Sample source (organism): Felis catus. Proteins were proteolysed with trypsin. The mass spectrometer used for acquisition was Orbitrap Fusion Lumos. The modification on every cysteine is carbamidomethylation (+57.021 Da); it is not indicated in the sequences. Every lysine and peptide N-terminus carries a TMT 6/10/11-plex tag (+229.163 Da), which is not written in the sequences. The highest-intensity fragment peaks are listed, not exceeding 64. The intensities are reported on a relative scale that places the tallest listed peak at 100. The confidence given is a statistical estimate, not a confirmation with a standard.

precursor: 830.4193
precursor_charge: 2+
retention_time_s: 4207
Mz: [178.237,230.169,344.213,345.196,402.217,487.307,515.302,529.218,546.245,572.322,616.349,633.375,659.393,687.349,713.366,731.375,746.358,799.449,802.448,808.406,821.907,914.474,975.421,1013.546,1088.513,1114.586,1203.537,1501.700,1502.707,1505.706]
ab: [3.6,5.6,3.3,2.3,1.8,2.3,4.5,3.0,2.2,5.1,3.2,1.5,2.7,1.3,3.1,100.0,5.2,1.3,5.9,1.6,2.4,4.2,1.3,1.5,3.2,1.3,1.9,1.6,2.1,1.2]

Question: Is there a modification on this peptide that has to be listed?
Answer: Nope.

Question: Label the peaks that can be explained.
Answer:
- 230.169: whole tag
- 746.358: y6
- 572.322: b3
- 914.474: b6
- 344.213: b1
- 1088.513: y9
- 529.218: y4-NH3
- 821.907: precursor-NH3²⁺
- 546.245: y4
- 1203.537: y10
- 1013.546: b7
- 1114.586: b8
- 799.449: b5
- 975.421: y8

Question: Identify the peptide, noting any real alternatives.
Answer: NIDINDVTPNCR (99%)

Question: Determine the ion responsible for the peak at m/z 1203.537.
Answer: The peak at m/z 1203.537 is y10: the last 10 residues (DINDVTPNCR), charge 1+.

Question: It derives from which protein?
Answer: Proteasome 26S subunit, ATPase 5 (PSMC5, A0ABI7XDB5), residues 162 to 173.